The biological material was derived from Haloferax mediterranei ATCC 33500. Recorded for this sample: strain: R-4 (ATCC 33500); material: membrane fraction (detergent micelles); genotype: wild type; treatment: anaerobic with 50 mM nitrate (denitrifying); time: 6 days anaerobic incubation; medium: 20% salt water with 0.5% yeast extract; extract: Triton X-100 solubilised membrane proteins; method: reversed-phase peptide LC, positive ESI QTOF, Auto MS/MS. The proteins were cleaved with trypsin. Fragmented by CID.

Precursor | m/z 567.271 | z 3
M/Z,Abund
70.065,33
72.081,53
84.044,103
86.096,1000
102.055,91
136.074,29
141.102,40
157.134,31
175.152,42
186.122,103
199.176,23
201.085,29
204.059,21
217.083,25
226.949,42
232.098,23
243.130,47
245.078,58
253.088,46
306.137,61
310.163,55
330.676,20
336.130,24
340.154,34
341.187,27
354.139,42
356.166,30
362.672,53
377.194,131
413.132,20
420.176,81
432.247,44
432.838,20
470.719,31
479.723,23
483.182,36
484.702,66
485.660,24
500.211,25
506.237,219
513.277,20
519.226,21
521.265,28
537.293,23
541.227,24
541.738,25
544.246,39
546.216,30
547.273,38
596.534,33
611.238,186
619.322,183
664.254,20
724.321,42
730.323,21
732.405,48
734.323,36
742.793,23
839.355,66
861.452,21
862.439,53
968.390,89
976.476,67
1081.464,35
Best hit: HDTEQIDELLEAMR
Probability correct: 99%
Modifications: none
Chemical formula: C70H114N20O27S
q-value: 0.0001
Protein: Large ribosomal subunit protein uL30 (rpl30P, I3R7N8)
Position in protein: 141-154
Precursor neutral mass: 1698.791 Da
Marked peaks:
| m/z | ion |
|---|---|
| 84.044 | Imm-E-H2O |
| 86.096 | Imm-L/I |
| 102.055 | Imm-E |
| 201.085 | int EA |
| 217.083 | int DT |
| 245.078 | int DE |
| 310.163 | y5++ |
| 336.130 | b3-H2O |
| 354.139 | b3 |
| 362.672 | b6++ |
| 377.194 | y3 |
| 420.176 | b7++ |
| 483.182 | b4 |
| 484.702 | b8++ |
| 506.237 | y4 |
| 611.238 | b5 |
| 619.322 | y5 |
| 724.321 | b6 |
| 732.405 | y6 |
| 839.355 | b7 |
| 861.452 | y7 |
| 968.390 | b8 |
| 976.476 | y8 |
| 1081.464 | b9 |